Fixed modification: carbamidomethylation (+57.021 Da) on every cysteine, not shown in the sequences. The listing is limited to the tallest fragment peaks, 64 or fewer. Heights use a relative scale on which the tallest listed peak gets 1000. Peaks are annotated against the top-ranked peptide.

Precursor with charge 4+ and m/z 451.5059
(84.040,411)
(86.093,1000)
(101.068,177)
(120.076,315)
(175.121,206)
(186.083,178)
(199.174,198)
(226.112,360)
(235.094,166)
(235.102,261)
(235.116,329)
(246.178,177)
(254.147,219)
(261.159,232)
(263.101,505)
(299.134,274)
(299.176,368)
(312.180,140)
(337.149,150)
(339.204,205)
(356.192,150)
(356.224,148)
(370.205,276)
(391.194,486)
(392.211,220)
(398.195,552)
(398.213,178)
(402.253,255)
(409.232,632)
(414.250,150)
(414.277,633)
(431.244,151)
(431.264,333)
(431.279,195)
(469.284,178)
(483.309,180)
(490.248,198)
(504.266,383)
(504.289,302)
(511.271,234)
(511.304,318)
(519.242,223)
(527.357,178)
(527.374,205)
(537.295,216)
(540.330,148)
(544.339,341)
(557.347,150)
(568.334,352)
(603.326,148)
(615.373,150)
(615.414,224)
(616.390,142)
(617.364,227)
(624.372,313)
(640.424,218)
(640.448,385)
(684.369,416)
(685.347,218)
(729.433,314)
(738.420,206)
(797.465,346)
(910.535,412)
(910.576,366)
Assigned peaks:
mz,ion
409.232,y(3)
684.369,y(5)
910.535,y(7)
299.176,b(3)
568.334,y(9)²⁺
797.465,y(6)
392.211,y(3)-NH3
537.295,y(4)
175.121,y(1)
469.284,b(5)
540.330,b(6)
312.180,y(2)
Best hit: QGILGAQPQLIFQPHR (confidence 99%)
Monoisotopic mass: 1801.9951 Da; Intensity explained: 20%; Cleavages seen: 11 of 15; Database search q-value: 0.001; Neutral mass: 1801.994 Da

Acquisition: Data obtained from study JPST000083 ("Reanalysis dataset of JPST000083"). Taxon: Homo sapiens. Deep proteome profiling of a human induced pluripotent stem cell line by single-shot LC-MS/MS on a two-meter monolithic silica C18 capillary column without prefractionation. there are no experimental groups. Sample conditions: strain: 414C2 induced pluripotent stem cell line; material: cells. Enzymatic digestion was performed using trypsin. These spectra were measured on TripleTOF 5600.